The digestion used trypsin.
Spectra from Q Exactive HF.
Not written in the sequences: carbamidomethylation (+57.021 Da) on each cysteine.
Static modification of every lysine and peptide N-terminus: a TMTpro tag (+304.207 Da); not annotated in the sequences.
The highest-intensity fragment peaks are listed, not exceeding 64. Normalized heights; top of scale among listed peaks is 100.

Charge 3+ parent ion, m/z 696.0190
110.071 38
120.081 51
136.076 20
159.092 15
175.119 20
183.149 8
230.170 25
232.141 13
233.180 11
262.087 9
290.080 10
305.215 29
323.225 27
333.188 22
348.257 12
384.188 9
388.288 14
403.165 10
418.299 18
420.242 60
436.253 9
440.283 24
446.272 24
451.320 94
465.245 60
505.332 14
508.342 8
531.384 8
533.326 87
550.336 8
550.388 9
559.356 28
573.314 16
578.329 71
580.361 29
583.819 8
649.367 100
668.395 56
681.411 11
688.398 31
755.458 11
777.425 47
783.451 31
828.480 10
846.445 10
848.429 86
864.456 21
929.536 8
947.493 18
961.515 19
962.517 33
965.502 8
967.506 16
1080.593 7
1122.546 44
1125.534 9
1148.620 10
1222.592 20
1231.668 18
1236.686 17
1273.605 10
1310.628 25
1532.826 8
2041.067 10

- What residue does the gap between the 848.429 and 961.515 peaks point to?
  Here the gap is 113.086, a match for leucine or isoleucine (L/I) with its residue mass of 113.084.

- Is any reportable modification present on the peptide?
  No, none.

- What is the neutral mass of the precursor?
  The value is 2085.035 Da, the product of (m/z − 1.00728) and 3.

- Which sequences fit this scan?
  CLAQSTCLCELLTGR
Certainty: confident, 99%

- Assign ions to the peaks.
  175.12 = y1, 232.14 = y2, 305.22 = cleaved tag, 333.19 = y3, 403.17 = internal LCE, 446.27 = y4, 465.25 = b1, 550.34 = a2, 559.36 = y5, 578.33 = b2, 649.37 = b3, 688.40 = y6, 777.43 = b4, 846.45 = b5-18, 848.43 = y7, 864.46 = b5, 947.49 = b6-18, 961.52 = y8, 965.50 = b6, 1125.53 = b7, 1222.59 = y10

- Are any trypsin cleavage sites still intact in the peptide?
  None were missed.

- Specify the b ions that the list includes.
  b1, b2, b3, b4, b5, b6 and b7.